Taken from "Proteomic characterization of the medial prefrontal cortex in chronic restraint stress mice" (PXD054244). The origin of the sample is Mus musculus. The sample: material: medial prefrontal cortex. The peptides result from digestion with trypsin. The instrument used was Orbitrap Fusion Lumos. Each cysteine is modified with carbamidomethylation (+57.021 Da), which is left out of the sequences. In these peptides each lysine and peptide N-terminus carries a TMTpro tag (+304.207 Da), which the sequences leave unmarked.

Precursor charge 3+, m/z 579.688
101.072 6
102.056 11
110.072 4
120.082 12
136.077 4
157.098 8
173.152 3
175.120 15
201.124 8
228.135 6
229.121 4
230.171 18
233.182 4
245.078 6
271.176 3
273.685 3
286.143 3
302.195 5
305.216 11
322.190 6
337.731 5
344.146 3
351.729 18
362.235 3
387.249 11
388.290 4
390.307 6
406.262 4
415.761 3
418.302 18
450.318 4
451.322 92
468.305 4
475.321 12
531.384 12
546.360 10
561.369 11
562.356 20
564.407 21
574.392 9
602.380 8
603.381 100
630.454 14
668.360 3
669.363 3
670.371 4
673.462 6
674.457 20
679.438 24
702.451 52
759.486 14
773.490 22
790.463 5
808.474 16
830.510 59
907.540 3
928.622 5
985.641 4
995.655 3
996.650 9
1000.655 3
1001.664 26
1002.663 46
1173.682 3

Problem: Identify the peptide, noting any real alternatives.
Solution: LGAGVAGVEDIK 99%

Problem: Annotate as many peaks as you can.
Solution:
mz,ion
102.06,E immonium
157.10,internal-GV
201.12,internal-VE-CO
228.14,internal-AGV
229.12,internal-VE
245.08,internal-ED
286.14,internal-GVE
305.22,whole tag
344.15,internal-VED
390.31,a1
418.30,b1
451.32,y1
475.32,b2
546.36,b3
564.41,y2
603.38,b4
674.46,a5
679.44,y3
702.45,b5
773.49,b6
790.46,y4-H2O
808.47,y4
830.51,b7
907.54,y5
1173.68,y9-H2O

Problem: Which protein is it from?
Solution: Ribosomal protein S6 kinase delta-1 (Rps6kc1, Q8BLK9), residues 1030 to 1041.